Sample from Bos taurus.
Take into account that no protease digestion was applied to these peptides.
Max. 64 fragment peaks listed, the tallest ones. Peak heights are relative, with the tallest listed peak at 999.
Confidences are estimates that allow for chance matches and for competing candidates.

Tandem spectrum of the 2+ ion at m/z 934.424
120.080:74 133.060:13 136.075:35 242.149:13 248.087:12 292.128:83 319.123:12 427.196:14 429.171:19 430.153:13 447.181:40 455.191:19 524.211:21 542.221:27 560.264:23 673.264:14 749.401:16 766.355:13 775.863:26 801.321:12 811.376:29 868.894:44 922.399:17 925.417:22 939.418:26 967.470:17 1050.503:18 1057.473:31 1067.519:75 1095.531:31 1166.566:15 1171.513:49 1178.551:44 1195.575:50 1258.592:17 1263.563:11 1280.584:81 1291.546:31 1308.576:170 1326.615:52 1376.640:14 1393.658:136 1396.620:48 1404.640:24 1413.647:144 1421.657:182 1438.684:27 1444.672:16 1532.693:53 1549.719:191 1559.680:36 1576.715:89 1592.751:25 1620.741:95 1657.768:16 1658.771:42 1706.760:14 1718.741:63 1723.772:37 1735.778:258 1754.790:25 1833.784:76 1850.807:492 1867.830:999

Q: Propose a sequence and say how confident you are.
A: SGFYSMQKQNHLQADN
P(correct): 0.99

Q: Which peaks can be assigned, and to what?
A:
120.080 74 immonium F
133.060 13 y1
136.075 35 immonium Y
242.149 13 LQ internal
248.087 12 y2
292.128 83 b3
319.123 12 y3
427.196 14 a4
429.171 19 y4-H2O
430.153 13 y4-NH3
447.181 40 y4
455.191 19 b4
524.211 21 b5-H2O
542.221 27 b5
560.264 23 y5
673.264 14 b6
749.401 16 ?
766.355 13 b13-H2O 2+
775.863 26 ?
801.321 12 b7
811.376 29 ?
868.894 44 ?
922.399 17 y8-NH3
925.417 22 precursor-H2O 2+
939.418 26 y8
967.470 17 ?
1050.503 18 y9-NH3
1057.473 31 b9
1067.519 75 y9
1095.531 31 ?
1166.566 15 ?
1171.513 49 b10
1178.551 44 y10-NH3
1195.575 50 y10
1258.592 17 ?
1263.563 11 ?
1280.584 81 a11
1291.546 31 b11-NH3
1308.576 170 b11
1326.615 52 y11
1376.640 14 ?
1393.658 136 a12
1396.620 48 y12-NH3
1404.640 24 b12-NH3
1413.647 144 y12
1421.657 182 b12
1438.684 27 ?
1444.672 16 ?
1532.693 53 b13-NH3
1549.719 191 b13
1559.680 36 y13-NH3
1576.715 89 y13
1592.751 25 a14
1620.741 95 b14
1657.768 16 ?
1658.771 42 ?
1706.760 14 y14-NH3
1718.741 63 b15-NH3
1723.772 37 y14
1735.778 258 b15
1754.790 25 ?
1833.784 76 ?
1850.807 492 ?
1867.830 999 precursor

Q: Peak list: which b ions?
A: b3, b4, b5, b6, b7, b9, b10, b11, b12, b13, b14 and b15.